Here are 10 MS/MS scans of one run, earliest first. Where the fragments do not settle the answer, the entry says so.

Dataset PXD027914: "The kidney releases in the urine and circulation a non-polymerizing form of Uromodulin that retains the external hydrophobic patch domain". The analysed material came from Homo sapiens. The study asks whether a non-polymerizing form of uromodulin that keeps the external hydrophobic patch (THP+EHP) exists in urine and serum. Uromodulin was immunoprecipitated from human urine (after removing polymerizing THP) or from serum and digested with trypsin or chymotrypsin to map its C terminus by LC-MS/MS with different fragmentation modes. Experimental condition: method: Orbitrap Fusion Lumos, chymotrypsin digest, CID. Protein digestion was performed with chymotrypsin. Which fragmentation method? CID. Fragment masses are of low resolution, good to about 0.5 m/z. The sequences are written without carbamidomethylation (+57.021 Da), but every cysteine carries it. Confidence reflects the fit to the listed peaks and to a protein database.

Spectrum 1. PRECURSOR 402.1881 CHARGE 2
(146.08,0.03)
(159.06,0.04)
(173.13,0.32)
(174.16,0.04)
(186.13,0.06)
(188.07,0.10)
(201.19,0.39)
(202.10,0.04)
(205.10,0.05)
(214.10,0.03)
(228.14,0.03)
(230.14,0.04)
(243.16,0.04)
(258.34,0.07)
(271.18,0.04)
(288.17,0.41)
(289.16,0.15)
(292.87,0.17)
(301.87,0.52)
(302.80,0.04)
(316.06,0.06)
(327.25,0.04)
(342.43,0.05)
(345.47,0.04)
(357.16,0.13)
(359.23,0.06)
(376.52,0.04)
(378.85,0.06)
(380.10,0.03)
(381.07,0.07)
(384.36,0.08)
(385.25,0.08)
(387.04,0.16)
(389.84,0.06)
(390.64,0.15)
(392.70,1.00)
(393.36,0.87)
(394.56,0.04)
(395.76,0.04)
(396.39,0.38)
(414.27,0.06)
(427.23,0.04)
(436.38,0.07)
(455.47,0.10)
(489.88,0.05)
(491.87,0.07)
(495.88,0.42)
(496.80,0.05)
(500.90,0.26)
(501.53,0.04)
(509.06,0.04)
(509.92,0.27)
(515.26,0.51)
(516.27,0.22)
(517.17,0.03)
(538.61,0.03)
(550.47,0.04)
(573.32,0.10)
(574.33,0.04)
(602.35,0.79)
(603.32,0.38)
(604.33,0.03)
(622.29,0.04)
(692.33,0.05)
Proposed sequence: not identified

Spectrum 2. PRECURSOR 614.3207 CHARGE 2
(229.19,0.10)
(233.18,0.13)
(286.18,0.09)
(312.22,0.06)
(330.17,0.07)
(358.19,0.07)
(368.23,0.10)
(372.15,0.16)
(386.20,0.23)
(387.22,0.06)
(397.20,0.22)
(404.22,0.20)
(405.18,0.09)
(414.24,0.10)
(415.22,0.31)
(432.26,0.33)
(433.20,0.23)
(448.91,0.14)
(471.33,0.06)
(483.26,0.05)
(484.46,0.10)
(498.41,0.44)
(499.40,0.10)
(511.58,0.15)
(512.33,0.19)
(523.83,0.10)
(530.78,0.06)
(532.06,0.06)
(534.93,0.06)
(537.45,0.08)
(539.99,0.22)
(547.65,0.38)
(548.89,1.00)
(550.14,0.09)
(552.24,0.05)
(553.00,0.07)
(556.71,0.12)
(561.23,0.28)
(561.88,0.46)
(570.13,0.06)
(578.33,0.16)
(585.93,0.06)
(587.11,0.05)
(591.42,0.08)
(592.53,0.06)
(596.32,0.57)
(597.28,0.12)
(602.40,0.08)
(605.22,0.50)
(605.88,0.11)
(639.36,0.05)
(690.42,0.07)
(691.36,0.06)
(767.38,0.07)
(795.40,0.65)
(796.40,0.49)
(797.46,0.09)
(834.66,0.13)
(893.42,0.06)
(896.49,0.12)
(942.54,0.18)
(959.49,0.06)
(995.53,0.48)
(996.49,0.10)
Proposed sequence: REPGAGAQEVTL
Probability correct: 95%
Alternative assignments: none close
PTMs: none; Elemental formula: C51H86N16O19; Mass error: +1.1 ppm; Explained intensity: 30%; Cleavages seen: 6 of 11; Source protein: Protein FAM171A1 (FAM171A1, Q5VUB5); Taxon: Homo sapiens
Fragment assignments: 233.18 y2; 942.54 y10; 286.18 b2; 639.36 b7; 767.38 b8; 896.49 b9; 448.91 b9^2; 995.53 b10; 498.41 b10^2; 548.89 b11^2; 483.26 a5; 605.22 parent-H2O^2; 996.49 b10+i

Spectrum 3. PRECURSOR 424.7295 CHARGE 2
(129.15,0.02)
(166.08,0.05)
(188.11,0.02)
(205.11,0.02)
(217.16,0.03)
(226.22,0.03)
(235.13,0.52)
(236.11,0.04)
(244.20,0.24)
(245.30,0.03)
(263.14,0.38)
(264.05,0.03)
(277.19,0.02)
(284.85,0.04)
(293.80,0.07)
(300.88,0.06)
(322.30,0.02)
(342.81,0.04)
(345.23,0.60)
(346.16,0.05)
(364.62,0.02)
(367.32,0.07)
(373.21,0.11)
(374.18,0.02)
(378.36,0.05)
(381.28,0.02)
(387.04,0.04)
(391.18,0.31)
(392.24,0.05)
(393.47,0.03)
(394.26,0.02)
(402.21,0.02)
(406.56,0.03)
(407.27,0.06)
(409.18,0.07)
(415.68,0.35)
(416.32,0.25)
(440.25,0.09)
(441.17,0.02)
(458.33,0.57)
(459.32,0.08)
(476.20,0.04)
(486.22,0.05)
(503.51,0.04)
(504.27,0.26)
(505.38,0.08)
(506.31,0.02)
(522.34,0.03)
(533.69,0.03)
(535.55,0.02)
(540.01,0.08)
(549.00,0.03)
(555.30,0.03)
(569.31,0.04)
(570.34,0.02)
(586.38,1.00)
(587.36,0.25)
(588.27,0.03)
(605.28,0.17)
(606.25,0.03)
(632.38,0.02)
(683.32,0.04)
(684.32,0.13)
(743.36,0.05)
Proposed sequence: TDQLKPF
Probability correct: 95%
Alternative assignments: none close
PTMs: none; Elemental formula: C39H61N9O12; Mass error: +0.6 ppm; Explained intensity: 61%; Cleavages seen: 5 of 6; Source protein: Glypican-6 (GPC6, Q9Y625); Taxon: Homo sapiens
Fragment assignments: 166.08 y1; 263.14 y2; 391.18 y3; 504.27 y4; 632.38 y5; 217.16 b2; 345.23 b3; 458.33 b4; 586.38 b5; 683.32 b6; 373.21 y3-H2O; 440.25 b4-H2O; 569.31 b5-NH3; 415.68 parent-H2O^2; 392.24 y3+i; 459.32 b4+i; 505.38 y4+i; 587.36 b5+i

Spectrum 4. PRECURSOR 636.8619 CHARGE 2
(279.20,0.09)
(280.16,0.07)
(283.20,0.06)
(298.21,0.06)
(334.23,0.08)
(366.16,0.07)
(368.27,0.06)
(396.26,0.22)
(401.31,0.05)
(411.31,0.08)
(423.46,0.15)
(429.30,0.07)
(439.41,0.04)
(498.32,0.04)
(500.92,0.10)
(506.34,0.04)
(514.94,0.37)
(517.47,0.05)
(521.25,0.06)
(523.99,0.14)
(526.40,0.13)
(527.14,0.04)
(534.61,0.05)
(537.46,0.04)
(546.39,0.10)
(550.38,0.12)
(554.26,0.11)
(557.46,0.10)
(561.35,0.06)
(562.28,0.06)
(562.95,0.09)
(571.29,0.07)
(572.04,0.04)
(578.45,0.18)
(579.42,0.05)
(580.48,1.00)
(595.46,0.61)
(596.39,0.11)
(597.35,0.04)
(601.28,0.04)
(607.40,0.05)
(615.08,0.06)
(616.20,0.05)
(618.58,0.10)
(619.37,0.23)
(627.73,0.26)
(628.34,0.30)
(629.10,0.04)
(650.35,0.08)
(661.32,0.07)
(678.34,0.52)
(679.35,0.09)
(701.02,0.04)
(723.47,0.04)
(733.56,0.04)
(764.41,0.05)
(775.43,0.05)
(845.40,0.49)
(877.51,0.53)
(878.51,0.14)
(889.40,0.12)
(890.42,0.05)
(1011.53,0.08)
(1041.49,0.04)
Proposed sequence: (-17.03)-QQRPGQPPRLL
Probability correct: 99%
Alternative assignments: none close
PTMs: cyclisation to pyroglutamate on the N-terminus; Elemental formula: C56H93N19O15; Mass error: -0.5 ppm; Explained intensity: 46%; Cleavages seen: 7 of 10
Fragment assignments: 401.31 y3; 498.32 y4; 595.46 y5; 298.21 y5^2; 723.47 y6; 877.51 y8; 439.41 y8^2; 517.47 y9^2; 396.26 b3; 550.38 b5; 678.34 b6; 775.43 b7; 514.94 b9^2; 578.45 y5-NH3; 661.32 b6-NH3; 1011.53 b9-NH3; 368.27 a3; 650.35 a6; 628.34 parent-H2O^2; 579.42 y5-NH3+i; 596.39 y5+i; 679.35 b6+i; 878.51 y8+i

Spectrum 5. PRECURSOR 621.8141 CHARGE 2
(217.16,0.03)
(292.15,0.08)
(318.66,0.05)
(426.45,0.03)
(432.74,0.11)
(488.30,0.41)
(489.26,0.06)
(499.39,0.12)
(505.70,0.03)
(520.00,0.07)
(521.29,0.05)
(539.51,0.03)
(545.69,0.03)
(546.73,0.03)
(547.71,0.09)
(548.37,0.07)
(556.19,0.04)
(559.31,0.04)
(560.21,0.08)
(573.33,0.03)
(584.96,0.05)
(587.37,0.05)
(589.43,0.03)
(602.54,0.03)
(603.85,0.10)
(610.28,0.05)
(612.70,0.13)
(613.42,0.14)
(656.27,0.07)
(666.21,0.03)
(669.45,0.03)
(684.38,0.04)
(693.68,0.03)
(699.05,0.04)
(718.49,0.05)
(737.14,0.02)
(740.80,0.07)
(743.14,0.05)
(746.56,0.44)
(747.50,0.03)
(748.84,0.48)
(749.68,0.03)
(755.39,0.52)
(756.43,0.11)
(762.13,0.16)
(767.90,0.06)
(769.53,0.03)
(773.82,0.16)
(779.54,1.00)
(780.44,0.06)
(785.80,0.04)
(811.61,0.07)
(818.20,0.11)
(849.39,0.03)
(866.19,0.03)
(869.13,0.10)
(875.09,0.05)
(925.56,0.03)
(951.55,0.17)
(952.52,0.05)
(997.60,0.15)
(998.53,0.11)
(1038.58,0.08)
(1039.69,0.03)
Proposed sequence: no reliable match

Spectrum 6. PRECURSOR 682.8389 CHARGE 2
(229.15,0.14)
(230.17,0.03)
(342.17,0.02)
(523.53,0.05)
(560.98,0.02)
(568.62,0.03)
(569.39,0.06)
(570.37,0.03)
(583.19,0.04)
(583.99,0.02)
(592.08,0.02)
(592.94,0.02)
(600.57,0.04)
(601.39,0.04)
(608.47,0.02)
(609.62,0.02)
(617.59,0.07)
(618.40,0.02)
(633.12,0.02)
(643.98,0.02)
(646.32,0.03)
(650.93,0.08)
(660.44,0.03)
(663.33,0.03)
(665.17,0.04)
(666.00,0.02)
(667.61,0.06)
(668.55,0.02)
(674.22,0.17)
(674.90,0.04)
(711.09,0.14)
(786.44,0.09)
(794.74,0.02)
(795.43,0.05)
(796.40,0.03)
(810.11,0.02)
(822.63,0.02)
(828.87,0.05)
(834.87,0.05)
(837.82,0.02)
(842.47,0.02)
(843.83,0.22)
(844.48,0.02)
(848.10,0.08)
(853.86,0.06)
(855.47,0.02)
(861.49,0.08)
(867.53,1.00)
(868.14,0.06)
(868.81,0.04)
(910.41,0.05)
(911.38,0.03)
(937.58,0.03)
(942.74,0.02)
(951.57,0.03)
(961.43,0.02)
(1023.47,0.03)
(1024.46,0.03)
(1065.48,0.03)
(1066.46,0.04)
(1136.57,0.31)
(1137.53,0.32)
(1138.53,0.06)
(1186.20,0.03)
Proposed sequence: VEILDGGHEDAPL
Probability correct: 99%
Alternative assignments: none close
PTMs: none; Elemental formula: C59H93N15O22; Mass error: +0.9 ppm; Explained intensity: 17%; Cleavages seen: 5 of 12; Source protein: Cubilin (CUBN, O60494); Taxon: Homo sapiens
Fragment assignments: 795.43 y8; 910.41 y9; 1023.47 y10; 1136.57 y11; 342.17 b3; 570.37 b5; 1065.48 b10; 663.33 y6-H2O; 229.15 b2 or y2; 796.40 y8+i; 911.38 y9+i

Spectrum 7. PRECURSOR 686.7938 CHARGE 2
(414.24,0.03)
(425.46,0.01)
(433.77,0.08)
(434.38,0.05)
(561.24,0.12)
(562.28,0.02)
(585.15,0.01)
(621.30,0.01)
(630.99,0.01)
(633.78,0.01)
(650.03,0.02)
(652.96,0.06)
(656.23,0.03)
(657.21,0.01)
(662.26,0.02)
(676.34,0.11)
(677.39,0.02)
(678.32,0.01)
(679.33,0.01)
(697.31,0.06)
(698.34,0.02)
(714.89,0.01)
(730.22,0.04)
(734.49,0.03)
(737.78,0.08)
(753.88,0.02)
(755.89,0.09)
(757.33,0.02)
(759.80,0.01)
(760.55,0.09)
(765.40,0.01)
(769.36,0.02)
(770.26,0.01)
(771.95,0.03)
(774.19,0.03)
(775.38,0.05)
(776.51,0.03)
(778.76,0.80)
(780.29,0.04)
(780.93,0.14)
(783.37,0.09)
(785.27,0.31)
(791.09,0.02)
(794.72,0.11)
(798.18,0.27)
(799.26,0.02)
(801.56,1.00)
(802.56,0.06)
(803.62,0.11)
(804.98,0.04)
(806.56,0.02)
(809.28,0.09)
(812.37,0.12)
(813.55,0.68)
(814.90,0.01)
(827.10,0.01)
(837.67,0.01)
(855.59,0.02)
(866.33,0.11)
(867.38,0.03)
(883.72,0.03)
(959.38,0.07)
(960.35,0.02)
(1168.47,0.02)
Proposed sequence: VGQEPWDPSGDW
Probability correct: 55%
Alternative assignments: none close
Fragment assignments: 561.24 y5; 676.34 y6; 959.38 y8; 414.24 b4; 697.31 b6; 812.37 b7; 1168.47 b11; 562.28 y5+i; 677.39 y6+i; 698.34 b6+i; 960.35 y8+i

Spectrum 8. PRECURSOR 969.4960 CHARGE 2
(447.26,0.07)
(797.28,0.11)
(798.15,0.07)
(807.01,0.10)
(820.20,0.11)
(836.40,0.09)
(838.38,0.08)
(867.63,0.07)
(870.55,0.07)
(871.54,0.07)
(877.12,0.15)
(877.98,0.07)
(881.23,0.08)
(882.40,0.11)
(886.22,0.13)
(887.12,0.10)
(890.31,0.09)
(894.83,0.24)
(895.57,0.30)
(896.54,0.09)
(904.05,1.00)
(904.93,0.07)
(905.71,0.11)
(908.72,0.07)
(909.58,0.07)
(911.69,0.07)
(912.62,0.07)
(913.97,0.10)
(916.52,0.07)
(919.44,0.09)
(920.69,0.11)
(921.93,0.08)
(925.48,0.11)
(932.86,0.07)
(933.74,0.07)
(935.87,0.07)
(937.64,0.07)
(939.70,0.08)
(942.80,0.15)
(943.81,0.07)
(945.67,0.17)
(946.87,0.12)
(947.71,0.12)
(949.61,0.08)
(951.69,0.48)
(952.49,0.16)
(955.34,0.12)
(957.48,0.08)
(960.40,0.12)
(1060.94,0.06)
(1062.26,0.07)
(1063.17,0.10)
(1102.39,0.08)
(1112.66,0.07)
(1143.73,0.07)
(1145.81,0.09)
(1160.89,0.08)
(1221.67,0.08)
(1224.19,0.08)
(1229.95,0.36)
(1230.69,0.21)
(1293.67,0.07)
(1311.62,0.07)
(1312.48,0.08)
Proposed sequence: no confident match

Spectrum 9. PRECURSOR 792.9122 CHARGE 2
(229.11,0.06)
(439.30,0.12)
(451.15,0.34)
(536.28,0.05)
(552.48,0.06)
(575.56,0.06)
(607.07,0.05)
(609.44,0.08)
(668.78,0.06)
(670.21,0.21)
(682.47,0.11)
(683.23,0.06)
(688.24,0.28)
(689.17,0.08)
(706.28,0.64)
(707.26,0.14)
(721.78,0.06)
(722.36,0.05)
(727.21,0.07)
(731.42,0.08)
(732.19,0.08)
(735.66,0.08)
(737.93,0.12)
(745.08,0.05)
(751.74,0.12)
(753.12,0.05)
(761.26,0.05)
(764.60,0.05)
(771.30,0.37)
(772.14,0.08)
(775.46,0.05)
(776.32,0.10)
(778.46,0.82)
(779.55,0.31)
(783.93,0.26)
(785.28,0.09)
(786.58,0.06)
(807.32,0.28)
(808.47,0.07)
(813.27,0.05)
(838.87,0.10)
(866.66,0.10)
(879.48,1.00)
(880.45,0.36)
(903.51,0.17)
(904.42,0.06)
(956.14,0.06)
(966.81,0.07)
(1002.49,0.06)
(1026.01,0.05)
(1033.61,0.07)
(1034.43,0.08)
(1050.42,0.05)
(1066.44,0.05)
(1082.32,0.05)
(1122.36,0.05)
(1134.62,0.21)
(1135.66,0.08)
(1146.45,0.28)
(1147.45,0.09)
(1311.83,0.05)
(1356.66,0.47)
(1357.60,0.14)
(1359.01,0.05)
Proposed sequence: ATTPDGYTPELPLPL
Probability correct: 99%
Alternative assignments: none close
PTMs: none; Elemental formula: C73H113N15O24; Mass error: +1.0 ppm; Explained intensity: 58%; Cleavages seen: 6 of 14; Source protein: Desmocollin-2 (DSC2, Q02487); Taxon: Homo sapiens
Fragment assignments: 229.11 y2; 439.30 y4; 552.48 y5; 778.46 y7; 879.48 y8; 706.28 b7; 807.32 b8; 904.42 b9; 1146.45 b11; 1356.66 b13; 688.24 b7-H2O; 783.93 parent-H2O^2; 689.17 b7-H2O+i; 707.26 b7+i; 779.55 y7+i; 808.47 b8+i; 880.45 y8+i; 1147.45 b11+i; 1357.60 b13+i

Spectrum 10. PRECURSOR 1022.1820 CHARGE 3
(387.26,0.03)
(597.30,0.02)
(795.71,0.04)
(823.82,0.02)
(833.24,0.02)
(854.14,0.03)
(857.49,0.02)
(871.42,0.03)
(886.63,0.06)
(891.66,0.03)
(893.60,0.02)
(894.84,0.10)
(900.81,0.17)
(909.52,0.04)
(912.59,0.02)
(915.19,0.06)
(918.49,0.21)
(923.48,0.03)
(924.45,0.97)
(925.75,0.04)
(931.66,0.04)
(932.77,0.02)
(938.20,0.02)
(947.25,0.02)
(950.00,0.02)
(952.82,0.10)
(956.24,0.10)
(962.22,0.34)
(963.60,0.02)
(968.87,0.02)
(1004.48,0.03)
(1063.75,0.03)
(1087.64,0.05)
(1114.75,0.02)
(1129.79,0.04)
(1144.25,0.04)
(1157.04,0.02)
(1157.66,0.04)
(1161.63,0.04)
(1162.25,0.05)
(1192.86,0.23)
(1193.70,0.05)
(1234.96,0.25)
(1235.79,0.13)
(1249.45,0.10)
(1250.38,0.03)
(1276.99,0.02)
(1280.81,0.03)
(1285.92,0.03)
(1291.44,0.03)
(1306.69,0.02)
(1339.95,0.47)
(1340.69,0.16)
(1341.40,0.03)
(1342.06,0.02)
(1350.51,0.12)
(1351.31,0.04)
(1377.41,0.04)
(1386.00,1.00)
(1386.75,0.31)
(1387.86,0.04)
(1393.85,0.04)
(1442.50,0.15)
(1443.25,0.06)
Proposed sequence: SADLPLPLPIRVEDENDNHPVFTEAIY
Probability correct: 99%
Alternative assignments: none close
PTMs: none; Elemental formula: C138H210N34O45; Mass error: +1.7 ppm; Explained intensity: 62%; Cleavages seen: 10 of 26; Source protein: Desmocollin-3 (DSC3, Q14574); Taxon: Homo sapiens
Fragment assignments: 1129.79 y19^2; 1291.44 y22^2; 1339.95 y23^2; 387.26 b4; 597.30 b6; 1063.75 b19^2; 1161.63 b21^2; 1285.92 b23^2; 1350.51 b24^2; 900.81 b24^3; 1386.00 b25^2; 924.45 b25^3; 1442.50 b26^2; 962.22 b26^3; 894.84 b24-H2O^3 or b24-NH3^3; 918.49 b25-H2O^3 or b25-NH3^3; 1234.96 y21^2 or b22^2